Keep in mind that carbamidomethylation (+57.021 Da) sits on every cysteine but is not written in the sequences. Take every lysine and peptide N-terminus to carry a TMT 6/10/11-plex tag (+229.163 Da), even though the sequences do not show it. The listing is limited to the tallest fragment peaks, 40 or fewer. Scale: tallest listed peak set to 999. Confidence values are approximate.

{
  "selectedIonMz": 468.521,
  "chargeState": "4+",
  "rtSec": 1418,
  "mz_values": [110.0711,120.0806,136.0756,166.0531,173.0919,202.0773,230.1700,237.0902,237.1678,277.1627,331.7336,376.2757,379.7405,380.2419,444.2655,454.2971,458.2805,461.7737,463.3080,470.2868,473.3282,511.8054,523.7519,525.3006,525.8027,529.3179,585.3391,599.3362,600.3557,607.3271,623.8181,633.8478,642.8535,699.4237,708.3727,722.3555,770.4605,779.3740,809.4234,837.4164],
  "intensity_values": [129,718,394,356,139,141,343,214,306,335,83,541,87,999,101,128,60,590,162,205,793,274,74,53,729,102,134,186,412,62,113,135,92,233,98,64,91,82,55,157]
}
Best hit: KGN[Deamidated]YQFSNPK
How sure: very likely, 95%
PTMs: deamidation on N3 | Calculated monoisotopic mass: 1870.0557 Da | Precursor neutral mass: 1870.055 Da | Residues the ladder does not order: K1-N3
Ion assignments:
immonium F	120.0806
immonium Y	136.0756
cleaved tag	230.1700
y(2) 2+	237.1678
y(1)	376.2757
b(3) 2+	380.2419
b(4) 2+	461.7737
y(2)	473.3282
b(5) 2+	525.8027
b(6) 2+	599.3362
b(7)-H2O 2+	633.8478
b(7) 2+	642.8535

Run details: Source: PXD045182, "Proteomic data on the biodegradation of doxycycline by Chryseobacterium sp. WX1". Species: Chryseobacterium sp. P567. Experimental condition: strain: WX1; material: cells; time: 24 h; medium: doxycycline degradation medium. enzyme=trypsin. Instrument: Orbitrap Exploris 480, HCD.